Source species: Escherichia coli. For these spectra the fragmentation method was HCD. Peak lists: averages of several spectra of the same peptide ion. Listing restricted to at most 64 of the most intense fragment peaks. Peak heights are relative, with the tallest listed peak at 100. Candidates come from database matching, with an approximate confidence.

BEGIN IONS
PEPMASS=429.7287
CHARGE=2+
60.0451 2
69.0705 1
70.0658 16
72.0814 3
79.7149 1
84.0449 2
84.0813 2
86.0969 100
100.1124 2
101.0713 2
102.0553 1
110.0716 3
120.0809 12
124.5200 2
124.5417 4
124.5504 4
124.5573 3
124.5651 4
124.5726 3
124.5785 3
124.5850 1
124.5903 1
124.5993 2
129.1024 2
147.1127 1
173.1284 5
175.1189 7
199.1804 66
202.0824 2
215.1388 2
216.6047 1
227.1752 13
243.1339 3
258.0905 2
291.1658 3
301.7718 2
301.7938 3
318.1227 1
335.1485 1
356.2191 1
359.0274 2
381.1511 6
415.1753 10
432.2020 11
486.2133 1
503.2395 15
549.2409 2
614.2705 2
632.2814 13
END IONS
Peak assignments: 175.1189 -> y1 +R; 335.1485 -> y2 +C(+57.02); 432.2020 -> y3 +P; 503.2395 -> y4 +A; 632.2814 -> y5 +E; 227.1752 -> b2 +LI; 356.2191 -> b3 +E; 318.1227 -> y2-NH3; 415.1753 -> y3-NH3; 486.2133 -> y4-NH3; 614.2705 -> y5-H2O; 199.1804 -> a2; 215.1388 -> int IE-CO; 243.1339 -> int IE; 258.0905 -> int PC(+57.02); 70.0658 -> immonium P; 84.0449 -> immonium E-H2O; 86.0969 -> immonium L/I; 102.0553 -> immonium E
Likeliest peptide: LIEAPC(+57.02)R
How sure: 99%
Mods: carbamidomethylation on C6
Bond coverage: 5 of 6
Organism: Escherichia coli
Order not shown by the fragments: none